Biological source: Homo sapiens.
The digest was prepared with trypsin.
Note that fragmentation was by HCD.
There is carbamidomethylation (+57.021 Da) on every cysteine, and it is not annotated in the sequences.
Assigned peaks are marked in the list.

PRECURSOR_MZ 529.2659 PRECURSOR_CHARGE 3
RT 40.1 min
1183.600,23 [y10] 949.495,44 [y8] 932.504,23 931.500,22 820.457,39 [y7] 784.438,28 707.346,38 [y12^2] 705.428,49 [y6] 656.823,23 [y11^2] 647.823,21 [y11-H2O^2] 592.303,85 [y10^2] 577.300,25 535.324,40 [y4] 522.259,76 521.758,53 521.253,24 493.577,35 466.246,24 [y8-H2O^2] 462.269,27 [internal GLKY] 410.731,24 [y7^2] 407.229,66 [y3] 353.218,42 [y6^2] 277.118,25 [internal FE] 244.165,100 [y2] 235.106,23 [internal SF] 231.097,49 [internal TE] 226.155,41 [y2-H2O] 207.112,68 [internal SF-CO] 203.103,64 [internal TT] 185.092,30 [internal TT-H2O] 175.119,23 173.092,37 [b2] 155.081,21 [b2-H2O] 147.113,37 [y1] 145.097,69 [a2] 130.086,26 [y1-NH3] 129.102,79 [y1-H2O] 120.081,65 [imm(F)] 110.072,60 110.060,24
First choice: ATTESFEDGLKYPK
How sure: 0.99
Modifications: none; Elemental formula: C71H108N16O25; Calculated mass: 1584.7672 Da; Measured neutral mass: 1584.776 Da